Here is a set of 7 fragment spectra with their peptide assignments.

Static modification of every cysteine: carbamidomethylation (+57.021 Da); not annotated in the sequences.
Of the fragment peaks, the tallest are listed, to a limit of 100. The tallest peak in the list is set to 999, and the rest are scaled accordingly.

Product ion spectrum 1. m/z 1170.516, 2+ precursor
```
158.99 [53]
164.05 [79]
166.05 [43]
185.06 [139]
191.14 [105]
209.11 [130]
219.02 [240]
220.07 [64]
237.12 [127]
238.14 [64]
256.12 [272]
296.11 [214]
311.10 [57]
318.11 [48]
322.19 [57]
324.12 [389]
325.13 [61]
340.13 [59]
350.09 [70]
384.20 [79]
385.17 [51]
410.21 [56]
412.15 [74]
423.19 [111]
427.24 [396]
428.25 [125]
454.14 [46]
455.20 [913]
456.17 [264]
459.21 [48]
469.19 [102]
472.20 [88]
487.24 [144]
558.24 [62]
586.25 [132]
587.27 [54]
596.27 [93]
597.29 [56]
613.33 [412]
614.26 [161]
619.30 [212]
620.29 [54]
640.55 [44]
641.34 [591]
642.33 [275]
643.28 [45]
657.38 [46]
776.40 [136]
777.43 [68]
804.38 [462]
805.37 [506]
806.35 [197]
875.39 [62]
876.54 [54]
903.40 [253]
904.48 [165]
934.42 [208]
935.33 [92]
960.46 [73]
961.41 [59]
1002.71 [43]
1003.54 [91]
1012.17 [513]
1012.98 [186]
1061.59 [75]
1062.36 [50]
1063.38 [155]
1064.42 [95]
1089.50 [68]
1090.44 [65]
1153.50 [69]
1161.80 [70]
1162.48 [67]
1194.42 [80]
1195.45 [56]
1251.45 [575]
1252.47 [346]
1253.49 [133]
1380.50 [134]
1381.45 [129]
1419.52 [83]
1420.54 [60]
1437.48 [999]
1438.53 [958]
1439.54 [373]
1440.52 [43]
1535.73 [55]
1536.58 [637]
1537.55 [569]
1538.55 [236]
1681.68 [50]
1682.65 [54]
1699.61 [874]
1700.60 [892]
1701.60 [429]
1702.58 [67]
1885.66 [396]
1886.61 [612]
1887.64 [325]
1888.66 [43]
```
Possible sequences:
1. AFVHWYVGEGMEEGEFSEAR(+10.01): 99%
Theoretical neutral mass: 2339.0193 Da
Measured neutral mass: 2339.017 Da
Assigned peaks: 158.99: immonium W | 185.06: y1 | 191.14: a2 | 219.02: b2 | 256.12: y2 | 318.11: b3 | 385.17: y3 | 427.24: a4 | 454.14: y4-H2O | 455.20: b4 | 456.17: b4 iso1 | 472.20: y4 | 619.30: y5 | 620.29: y5 iso1 | 641.34: b5 | 642.33: b5 iso1 | 776.40: a6 | 804.38: b6 | 805.37: y7 | 806.35: y7 iso1 | 875.39: a7 | 903.40: b7 | 904.48: b7 iso1 | 934.42: y8 | 935.33: y8 iso1 | 960.46: b8 | 1012.17: y17^2+ | 1063.38: y9 | 1064.42: y9 iso1 | 1089.50: b9 | 1194.42: y10 | 1195.45: y10 iso1 | 1251.45: y11 | 1252.47: y11 iso1 | 1380.50: y12 | 1381.45: y12 iso1 | 1419.52: y13-H2O | 1437.48: y13 | 1438.53: y13 iso1 | 1535.73: b13 | 1536.58: y14 | 1537.55: y14 iso1 | 1681.68: y15-H2O | 1699.61: y15 | 1700.60: y15 iso1 | 1885.66: y16

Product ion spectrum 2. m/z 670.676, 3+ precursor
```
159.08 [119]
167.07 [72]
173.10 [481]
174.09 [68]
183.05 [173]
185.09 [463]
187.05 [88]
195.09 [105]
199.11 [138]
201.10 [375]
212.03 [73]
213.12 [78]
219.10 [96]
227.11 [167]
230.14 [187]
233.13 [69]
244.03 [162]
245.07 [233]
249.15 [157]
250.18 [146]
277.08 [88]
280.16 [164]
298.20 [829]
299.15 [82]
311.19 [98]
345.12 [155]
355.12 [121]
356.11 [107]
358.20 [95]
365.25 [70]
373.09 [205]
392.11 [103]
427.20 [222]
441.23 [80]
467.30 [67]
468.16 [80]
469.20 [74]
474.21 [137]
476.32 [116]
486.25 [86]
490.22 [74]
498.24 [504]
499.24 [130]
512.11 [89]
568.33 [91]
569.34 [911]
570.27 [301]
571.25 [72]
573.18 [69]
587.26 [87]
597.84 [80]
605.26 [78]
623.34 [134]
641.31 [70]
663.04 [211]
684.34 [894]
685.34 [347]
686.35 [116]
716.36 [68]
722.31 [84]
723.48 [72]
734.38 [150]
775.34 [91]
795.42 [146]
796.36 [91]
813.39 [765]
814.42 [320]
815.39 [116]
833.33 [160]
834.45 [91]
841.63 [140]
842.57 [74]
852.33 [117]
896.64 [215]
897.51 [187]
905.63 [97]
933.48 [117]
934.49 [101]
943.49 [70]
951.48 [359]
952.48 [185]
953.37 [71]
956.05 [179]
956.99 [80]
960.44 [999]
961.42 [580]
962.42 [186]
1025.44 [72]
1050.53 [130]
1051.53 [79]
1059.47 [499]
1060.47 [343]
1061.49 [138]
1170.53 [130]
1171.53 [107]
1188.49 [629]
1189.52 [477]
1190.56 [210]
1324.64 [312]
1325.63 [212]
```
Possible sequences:
1. VTQDELK(+8.01)EVFEDAAEIR(+10.01): 99%
Theoretical neutral mass: 2009.0072 Da
Measured neutral mass: 2009.006 Da
Assigned peaks: 167.07: y1-H2O | 173.10: a2 | 183.05: b2-H2O | 185.09: y1 | 201.10: b2 | 280.16: y2-H2O | 298.20: y2 | 311.19: b3-H2O | 427.20: y3 | 467.30: b8-H2O^2+ | 476.32: b8^2+ | 498.24: y4 | 499.24: y4 iso1 | 569.34: y5 | 570.27: y5 iso1 | 573.18: b5 | 663.04: y11^2+ | 684.34: y6 | 685.34: y6 iso1 | 813.39: y7 | 814.42: y7 iso1 | 841.63: y14^2+ | 905.63: y15^2+ | 933.48: b8-H2O | 943.49: y8-NH3 | 951.48: b8 | 952.48: b8 iso1 | 956.05: y16^2+ | 960.44: y8 | 961.42: y8 iso1 | 1050.53: b9 | 1051.53: b9 iso1 | 1059.47: y9 | 1060.47: y9 iso1 | 1170.53: y10-H2O | 1171.53: y10-H2O iso1 | 1188.49: y10 | 1189.52: y10 iso1 | 1324.64: y11 | 1325.63: y11 iso1

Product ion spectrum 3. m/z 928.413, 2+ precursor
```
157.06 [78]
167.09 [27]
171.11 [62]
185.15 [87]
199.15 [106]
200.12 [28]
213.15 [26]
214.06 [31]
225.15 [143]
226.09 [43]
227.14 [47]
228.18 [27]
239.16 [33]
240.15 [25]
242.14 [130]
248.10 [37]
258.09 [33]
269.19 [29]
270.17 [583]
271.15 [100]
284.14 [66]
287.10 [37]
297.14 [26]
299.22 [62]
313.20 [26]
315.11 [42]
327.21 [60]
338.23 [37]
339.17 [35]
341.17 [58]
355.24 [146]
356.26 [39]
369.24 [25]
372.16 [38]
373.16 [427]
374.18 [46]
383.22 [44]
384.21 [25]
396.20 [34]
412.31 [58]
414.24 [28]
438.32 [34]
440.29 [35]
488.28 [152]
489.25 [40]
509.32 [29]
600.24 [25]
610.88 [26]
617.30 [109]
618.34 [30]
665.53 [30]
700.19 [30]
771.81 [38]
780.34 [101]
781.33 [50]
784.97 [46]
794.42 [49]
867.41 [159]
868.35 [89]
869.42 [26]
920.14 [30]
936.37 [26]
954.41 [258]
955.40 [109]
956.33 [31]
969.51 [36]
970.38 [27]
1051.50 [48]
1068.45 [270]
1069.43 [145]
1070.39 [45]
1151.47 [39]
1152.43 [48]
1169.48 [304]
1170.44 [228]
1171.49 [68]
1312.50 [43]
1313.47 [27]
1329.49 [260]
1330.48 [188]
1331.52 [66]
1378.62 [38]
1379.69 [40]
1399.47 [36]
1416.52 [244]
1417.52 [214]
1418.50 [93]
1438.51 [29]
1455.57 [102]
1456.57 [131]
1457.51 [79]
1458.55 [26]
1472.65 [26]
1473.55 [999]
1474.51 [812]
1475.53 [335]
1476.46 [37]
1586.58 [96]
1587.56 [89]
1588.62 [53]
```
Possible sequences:
1. VGLIGSCTNSSYEDMGR(+10.01): 99%
Theoretical neutral mass: 1854.8116 Da
Measured neutral mass: 1854.811 Da
Assigned peaks: 157.06: b2 | 167.09: y1-H2O | 185.15: y1 | 225.15: y2-NH3 | 242.14: y2 | 270.17: b3 | 355.24: a4 or y3-H2O | 373.16: y3 | 374.18: y3 iso1 | 383.22: b4 | 412.31: a5 | 440.29: b5 | 488.28: y4 | 489.25: y4 iso1 | 509.32: b6-H2O | 600.24: y5-NH3 | 617.30: y5 | 618.34: y5 iso1 | 780.34: y6 | 781.33: y6 iso1 | 867.41: y7 | 868.35: y7 iso1 | 936.37: y8-H2O | 954.41: y8 | 955.40: y8 iso1 | 1051.50: y9-NH3 | 1068.45: y9 | 1069.43: y9 iso1 | 1151.47: y10-H2O | 1152.43: y10-NH3 | 1169.48: y10 | 1170.44: y10 iso1 | 1312.50: y11-NH3 | 1313.47: y11-NH3 iso1 | 1329.49: y11 | 1330.48: y11 iso1 | 1399.47: y12-NH3 | 1416.52: y12 | 1417.52: y12 iso1 | 1455.57: y13-H2O | 1456.57: y13-NH3 | 1457.51: y13-NH3 iso1 | 1473.55: y13 | 1474.51: y13 iso1 | 1586.58: y14 | 1587.56: y14 iso1

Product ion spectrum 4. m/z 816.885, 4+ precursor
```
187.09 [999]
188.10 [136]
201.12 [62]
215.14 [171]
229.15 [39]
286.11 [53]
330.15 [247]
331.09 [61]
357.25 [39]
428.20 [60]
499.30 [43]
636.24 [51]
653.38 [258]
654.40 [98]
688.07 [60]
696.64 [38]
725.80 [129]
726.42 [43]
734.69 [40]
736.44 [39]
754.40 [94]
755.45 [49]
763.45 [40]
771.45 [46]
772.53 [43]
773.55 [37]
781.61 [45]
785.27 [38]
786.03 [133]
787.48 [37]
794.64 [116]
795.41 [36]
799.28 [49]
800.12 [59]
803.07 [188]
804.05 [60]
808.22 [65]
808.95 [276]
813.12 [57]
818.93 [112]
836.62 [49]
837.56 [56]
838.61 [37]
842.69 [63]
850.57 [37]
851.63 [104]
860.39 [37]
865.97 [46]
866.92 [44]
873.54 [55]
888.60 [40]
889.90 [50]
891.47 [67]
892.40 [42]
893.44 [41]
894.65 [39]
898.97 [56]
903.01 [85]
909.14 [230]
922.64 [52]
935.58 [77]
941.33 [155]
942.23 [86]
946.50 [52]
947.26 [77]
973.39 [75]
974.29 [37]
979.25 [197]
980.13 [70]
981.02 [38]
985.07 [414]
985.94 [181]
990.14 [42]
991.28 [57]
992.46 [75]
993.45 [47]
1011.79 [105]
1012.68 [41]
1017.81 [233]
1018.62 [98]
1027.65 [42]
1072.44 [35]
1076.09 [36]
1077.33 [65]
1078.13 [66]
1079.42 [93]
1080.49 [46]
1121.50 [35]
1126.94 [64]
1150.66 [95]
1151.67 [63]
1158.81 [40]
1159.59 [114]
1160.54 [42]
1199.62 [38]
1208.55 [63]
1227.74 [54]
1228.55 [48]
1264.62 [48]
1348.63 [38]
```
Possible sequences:
1. TIDLGAAAHYTGDK(+8.01)AS(+79.97)PDQNASTHTPQSSVK(+8.01): 98%
Theoretical neutral mass: 3263.5067 Da
Measured neutral mass: 3263.511 Da
Assigned peaks: 187.09: a2 | 215.14: b2 | 330.15: b3 | 428.20: y4 | 653.38: y6 | 654.40: y6 iso1 | 725.80: b22-H3PO4^3+ | 736.44: y7-H2O | 754.40: y7 | 755.45: y7 iso1 | 803.07: y15^2+ | 850.57: b9 | 851.63: y23^3+ | 891.47: y8 | 892.40: y8 iso1 | 979.25: y28^3+ | 985.07: y29-H3PO4^3+ | 990.14: y18^2+ | 1011.79: y29-H2O^3+ or y29-NH3^3+ | 1017.81: y29^3+ | 1076.09: y20^2+ | 1079.42: y10 | 1080.49: y10 iso1 | 1150.66: y11 | 1151.67: y11 iso1 | 1264.62: y12

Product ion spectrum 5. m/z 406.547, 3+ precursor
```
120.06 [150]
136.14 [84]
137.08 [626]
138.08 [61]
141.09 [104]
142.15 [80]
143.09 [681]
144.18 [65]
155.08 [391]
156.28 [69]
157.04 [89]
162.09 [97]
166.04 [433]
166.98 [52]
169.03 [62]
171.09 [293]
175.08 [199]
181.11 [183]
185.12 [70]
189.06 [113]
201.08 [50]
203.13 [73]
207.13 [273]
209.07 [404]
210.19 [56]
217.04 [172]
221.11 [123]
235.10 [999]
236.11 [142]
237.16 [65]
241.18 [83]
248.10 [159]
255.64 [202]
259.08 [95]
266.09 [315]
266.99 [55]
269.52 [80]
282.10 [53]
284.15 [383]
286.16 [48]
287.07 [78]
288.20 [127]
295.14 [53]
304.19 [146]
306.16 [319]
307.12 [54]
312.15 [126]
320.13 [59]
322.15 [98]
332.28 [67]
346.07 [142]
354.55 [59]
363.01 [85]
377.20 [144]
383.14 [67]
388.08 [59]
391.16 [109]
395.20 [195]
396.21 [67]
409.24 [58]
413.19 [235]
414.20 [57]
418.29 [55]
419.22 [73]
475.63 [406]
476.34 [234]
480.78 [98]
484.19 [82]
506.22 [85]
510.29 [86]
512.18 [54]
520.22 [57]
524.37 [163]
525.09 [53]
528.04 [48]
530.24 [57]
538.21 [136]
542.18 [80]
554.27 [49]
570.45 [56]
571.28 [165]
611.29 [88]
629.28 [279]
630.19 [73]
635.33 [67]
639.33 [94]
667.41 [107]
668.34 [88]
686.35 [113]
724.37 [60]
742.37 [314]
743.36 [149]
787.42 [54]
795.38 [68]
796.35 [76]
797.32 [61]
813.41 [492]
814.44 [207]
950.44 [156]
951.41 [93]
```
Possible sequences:
1. VAPHALSEEEK(+8.01): 99%
Theoretical neutral mass: 1216.6179 Da
Measured neutral mass: 1216.619 Da
Assigned peaks: 137.08: y1-H2O | 143.09: a2 | 155.08: y1 | 171.09: b2 | 203.13: b4^2+ | 207.13: y3^2+ | 284.15: y2 | 295.14: b6^2+ | 377.20: a4 | 395.20: y3-H2O | 413.19: y3 | 414.20: y3 iso1 | 475.63: y8^2+ | 476.34: b5 | 524.37: y9^2+ | 542.18: y4 | 571.28: b6-H2O | 611.29: y5-H2O | 629.28: y5 | 630.19: y5 iso1 | 724.37: y6-H2O | 742.37: y6 | 743.36: y6 iso1 | 787.42: b8-H2O | 795.38: y7-H2O | 796.35: y7-NH3 | 813.41: y7 | 814.44: y7 iso1 | 950.44: y8 | 951.41: y8 iso1

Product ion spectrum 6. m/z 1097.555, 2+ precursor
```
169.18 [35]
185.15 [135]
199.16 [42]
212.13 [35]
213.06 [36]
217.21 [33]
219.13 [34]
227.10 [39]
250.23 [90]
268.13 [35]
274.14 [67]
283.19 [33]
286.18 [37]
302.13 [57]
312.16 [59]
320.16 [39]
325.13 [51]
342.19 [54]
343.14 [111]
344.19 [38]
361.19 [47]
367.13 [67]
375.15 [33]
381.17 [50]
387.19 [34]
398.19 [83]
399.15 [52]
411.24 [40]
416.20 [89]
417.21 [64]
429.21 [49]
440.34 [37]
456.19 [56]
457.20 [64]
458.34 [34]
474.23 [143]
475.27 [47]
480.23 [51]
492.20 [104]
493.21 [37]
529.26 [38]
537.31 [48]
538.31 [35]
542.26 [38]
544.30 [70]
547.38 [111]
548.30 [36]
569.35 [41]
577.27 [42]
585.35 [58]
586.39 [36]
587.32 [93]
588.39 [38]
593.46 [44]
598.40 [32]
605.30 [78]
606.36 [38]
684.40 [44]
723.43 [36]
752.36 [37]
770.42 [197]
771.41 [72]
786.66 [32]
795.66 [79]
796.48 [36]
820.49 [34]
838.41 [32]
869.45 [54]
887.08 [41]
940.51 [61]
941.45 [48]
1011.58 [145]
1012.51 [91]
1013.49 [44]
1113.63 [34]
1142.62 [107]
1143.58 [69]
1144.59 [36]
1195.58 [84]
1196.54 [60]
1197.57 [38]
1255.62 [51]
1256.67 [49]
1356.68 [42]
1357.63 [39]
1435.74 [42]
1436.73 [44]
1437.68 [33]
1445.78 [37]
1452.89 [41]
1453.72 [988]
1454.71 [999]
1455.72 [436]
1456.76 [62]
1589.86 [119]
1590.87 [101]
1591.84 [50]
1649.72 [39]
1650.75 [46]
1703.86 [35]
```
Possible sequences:
1. GDTSMLK(+8.01)PTLMAAVPEIMDR(+10.01): 99%
Theoretical neutral mass: 2193.0963 Da
Measured neutral mass: 2193.095 Da
Assigned peaks: 185.15: y1 | 274.14: b3 | 283.19: y2-NH3 | 343.14: b4-H2O | 361.19: b4 | 474.23: b5-H2O | 475.27: b5-H2O iso1 | 492.20: b5 | 493.21: b5 iso1 | 544.30: y4 | 577.27: a6 | 587.32: b6-H2O | 588.39: b6-H2O iso1 | 605.30: b6 | 606.36: b6 iso1 | 723.43: b7-H2O | 752.36: y6-H2O | 770.42: y6 | 771.41: y6 iso1 | 820.49: b8-H2O | 838.41: b8 | 869.45: y7 | 940.51: y8 | 1011.58: y9 | 1012.51: y9 iso1 | 1142.62: y10 | 1143.58: y10 iso1 | 1255.62: y11 | 1256.67: y11 iso1 | 1356.68: y12 | 1357.63: y12 iso1 | 1435.74: y13-H2O | 1436.73: y13-NH3 | 1437.68: y13-NH3 iso1 | 1453.72: y13 | 1454.71: y13 iso1 | 1589.86: y14 | 1590.87: y14 iso1

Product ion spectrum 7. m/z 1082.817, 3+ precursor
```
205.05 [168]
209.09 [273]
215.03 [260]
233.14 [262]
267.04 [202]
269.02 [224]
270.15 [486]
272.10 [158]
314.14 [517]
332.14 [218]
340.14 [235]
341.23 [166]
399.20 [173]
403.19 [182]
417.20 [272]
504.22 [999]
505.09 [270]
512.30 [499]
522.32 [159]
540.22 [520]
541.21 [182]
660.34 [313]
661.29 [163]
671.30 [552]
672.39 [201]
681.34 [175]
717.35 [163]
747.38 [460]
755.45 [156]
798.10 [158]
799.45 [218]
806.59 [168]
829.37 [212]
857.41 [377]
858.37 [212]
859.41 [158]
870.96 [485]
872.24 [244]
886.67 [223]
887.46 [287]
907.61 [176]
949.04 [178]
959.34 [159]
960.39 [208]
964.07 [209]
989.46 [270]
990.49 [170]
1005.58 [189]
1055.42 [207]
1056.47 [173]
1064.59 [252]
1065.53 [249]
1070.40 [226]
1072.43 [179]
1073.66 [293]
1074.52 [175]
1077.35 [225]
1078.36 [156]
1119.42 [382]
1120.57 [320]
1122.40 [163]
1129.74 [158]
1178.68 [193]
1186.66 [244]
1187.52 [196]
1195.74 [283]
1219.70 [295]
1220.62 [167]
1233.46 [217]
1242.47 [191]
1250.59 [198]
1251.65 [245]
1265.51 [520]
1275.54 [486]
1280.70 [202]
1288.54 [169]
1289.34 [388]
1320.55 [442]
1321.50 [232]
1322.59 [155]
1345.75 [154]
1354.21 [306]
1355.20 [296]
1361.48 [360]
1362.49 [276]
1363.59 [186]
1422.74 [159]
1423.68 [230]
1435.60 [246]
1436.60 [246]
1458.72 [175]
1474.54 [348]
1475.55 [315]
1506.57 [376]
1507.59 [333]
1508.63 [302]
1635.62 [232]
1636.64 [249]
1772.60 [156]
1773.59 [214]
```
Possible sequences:
1. MTVAHMWFDNQIHEADTTENQSGVSFDK(+8.01): 99%
Theoretical neutral mass: 3245.4274 Da
Measured neutral mass: 3245.429 Da
Assigned peaks: 205.05: a2 | 209.09: y3^2+ | 215.03: b2-H2O | 233.14: b2 | 270.15: y2 | 314.14: b3-H2O | 332.14: b3 | 399.20: y3-H2O | 403.19: b4 | 417.20: y3 | 504.22: y4 | 505.09: y4 iso1 | 522.32: b5-H2O | 540.22: b5 | 541.21: b5 iso1 | 660.34: y6 | 661.29: y6 iso1 | 671.30: b6 | 672.39: b6 iso1 | 681.34: b11^2+ | 747.38: y7 | 806.59: b13^2+ | 829.37: a7 | 857.41: b7 | 870.96: b14^2+ | 949.04: y24^3+ | 964.07: b16^2+ | 989.46: y9 | 990.49: y9 iso1 | 1005.58: b17-H2O^2+ or y26^3+ | 1064.59: y19^2+ | 1119.42: b9 | 1120.57: b9 iso1 | 1129.74: b19^2+ | 1186.66: b20^2+ or y21-H2O^2+ | 1195.74: y21^2+ | 1233.46: b10 | 1250.59: b21^2+ | 1288.54: y22^2+ | 1320.55: y12 | 1321.50: y12 iso1 | 1354.21: y23^2+ | 1361.48: b11 | 1362.49: b11 iso1 | 1422.74: y24^2+ | 1435.60: y13 | 1436.60: y13 iso1 | 1474.54: b12 | 1475.55: b12 iso1 | 1506.57: y14 | 1507.59: y14 iso1 | 1635.62: y15 | 1636.64: y15 iso1

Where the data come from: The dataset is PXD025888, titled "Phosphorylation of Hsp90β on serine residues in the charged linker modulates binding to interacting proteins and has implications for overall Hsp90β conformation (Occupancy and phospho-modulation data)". Taxon: Homo sapiens. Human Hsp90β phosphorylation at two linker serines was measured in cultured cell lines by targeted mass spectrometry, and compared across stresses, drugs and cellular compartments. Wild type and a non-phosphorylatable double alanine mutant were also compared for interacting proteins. The spectra were recorded on Orbitrap Fusion. MS2 resolution: low (0.5 m/z tolerance).